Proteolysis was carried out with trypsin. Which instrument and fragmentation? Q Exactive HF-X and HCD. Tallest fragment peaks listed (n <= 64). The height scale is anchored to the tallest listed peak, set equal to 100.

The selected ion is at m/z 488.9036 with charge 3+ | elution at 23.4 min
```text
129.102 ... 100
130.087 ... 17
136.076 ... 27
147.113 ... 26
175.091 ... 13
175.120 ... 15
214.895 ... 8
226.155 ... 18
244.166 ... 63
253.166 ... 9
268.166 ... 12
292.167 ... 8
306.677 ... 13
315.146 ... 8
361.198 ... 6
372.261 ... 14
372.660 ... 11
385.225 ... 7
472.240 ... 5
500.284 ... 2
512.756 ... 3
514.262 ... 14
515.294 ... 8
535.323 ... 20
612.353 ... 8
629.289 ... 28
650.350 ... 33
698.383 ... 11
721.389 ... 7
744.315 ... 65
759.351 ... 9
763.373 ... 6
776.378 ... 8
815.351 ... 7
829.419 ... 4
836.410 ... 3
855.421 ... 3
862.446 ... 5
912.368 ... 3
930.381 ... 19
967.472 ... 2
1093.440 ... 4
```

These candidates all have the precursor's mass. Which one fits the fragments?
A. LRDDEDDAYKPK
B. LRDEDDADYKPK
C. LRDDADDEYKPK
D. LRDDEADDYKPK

Answer: B

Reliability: 99%
Fragment assignments:
y(1)-H2O	129.102
b(6)	744.315
y(2)	244.166
y(5)	650.350
b(5)	629.289
imm. Y	136.076
y(1)	147.113
y(4)	535.323
b(8)	930.381
y(2)-H2O	226.155
y(1)-NH3	130.087
y(3)	372.261
b(4)	514.262
y(4)(2+)	268.166
b(6)(2+)	372.660
b(2)-NH3	253.166
YK internal	292.167
b(5)(2+)	315.146
b(7)	815.351
y(6)	721.389
y(6)(2+)	361.198
b(9)	1093.440
y(7)	836.410
b(8)-H2O	912.368